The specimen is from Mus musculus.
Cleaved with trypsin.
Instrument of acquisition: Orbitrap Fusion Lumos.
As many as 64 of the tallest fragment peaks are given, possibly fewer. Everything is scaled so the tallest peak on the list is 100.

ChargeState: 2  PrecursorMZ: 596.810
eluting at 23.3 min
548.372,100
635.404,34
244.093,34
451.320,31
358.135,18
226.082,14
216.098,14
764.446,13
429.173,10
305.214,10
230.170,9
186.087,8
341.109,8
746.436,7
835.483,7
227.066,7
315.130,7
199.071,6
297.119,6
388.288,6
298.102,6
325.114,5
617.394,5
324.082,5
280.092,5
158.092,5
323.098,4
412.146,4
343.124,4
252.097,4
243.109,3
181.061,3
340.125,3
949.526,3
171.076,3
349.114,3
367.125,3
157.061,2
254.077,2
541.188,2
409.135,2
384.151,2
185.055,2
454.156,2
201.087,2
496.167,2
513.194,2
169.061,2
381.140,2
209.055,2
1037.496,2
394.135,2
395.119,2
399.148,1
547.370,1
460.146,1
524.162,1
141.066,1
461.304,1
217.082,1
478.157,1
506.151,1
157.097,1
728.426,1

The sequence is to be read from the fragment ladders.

The 2+ precursor at m/z 596.810 corresponds to a neutral mass of 1191.605 Da.

y series, read from the C-terminus, beginning at water plus a proton (19.018):
y1 451.320: +432.302 = K(+304.21)
y2 548.372: +97.052 = P
y3 635.404: +87.032 = S
y4 764.446: +129.042 = E
y5 835.483: +71.037 = A
y6 949.526: +114.043 = N
Spacing between the final y ion and MH+: 243.09 = a mass that would fit D + Q, or E + N, or G + W

b series, N-terminal end first, starting from the mass of a proton (1.007):
b2 244.093: +243.086 = a mass that would fit D + Q, or E + N, or G + W
b3 358.135: +114.042 = N
b4 429.173: +71.038 = A

Sequence with mass gaps: <gap 243.086>NAESPK(tmtpro).

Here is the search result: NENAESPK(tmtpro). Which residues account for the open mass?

NE weighs 243.086, for the gap of 243.086.
Whole peptide: calculated 1191.606 Da, measured 1191.605.

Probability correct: 99%
What each peak is:
158.092 → internal-NA-CO
186.087 → internal-NA
199.071 → internal-ES-H2O
201.087 → internal-AE
216.098 → a2
217.082 → internal-ES
226.082 → b2-H2O
227.066 → b2-NH3
244.093 → b2
297.119 → internal-ENA-H2O
305.214 → cleaved tag
315.130 → internal-ENA
340.125 → b3-H2O
341.109 → b3-NH3
358.135 → b3
412.146 → b4-NH3
429.173 → b4
451.320 → y1
541.188 → b5-NH3
548.372 → y2
617.394 → y3-H2O
635.404 → y3
746.436 → y4-H2O
764.446 → y4
835.483 → y5
949.526 → y6